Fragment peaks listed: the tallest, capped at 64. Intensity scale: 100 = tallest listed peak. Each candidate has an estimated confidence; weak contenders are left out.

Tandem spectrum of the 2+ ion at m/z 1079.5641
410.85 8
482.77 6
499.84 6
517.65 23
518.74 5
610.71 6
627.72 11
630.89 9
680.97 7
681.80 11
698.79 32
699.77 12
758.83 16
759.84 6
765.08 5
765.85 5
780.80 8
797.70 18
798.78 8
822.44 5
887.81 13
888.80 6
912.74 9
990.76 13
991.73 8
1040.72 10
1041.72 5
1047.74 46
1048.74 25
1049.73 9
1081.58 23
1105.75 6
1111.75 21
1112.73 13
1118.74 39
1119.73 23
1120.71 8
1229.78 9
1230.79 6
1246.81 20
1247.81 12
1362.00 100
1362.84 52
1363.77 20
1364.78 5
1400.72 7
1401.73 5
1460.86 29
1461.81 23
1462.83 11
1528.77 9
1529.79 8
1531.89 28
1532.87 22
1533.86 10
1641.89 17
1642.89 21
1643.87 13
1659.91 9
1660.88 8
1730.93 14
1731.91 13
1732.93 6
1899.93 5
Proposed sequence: (+57.02)-LGTVAQAVDQAC(+57.02)EGAISAVLK (prob. 0.35); or none of these (prob. 0.65)
Measured neutral mass: 2157.114 Da
Fragment ions:
ion	m/z
y5	517.65
y8	758.83
y9	887.81
y10	1047.74
y11	1118.74
y12	1246.81
y13	1362.00
y13(2+)	681.80
y14	1460.86
y15	1531.89
y16	1659.91
y17	1730.93
b6	627.72
b7	698.79
b8	797.70
b9	912.74
b10	1040.72
b11	1111.75
b13	1400.72
b15	1528.77
b16	1641.89
y12-17	1229.78
y16-17	1642.89
b6-17	610.71
y5 M+1	518.74
b7 M+1	699.77
y8 M+1	759.84
b8 M+1	798.78
y9 M+1	888.80
b10 M+1	1041.72
y10 M+1	1048.74
b11 M+1	1112.73
y11 M+1	1119.73
y12-17 M+1	1230.79
y12 M+1	1247.81
y13 M+1	1362.84
b13 M+1	1401.73
y14 M+1	1461.81
b15 M+1	1529.79
y15 M+1	1532.87
y16-17 M+1	1643.87
y16 M+1	1660.88
y17 M+1	1731.91

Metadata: The sample material stems from Pseudomonas putida KT2440. Recorded for this sample: strain: KT2440; material: PHA granules; medium: M63 nitrogen-limited minimal medium with 15 mM sodium octanoate; time: 24 hours; extract: sucrose gradient granule isolation. Proteins were subjected to digestion with trypsin. Tandem mass spectra were obtained on LTQ Orbitrap Velos by means of CID fragmentation. MS2 resolution: low (0.5 m/z tolerance).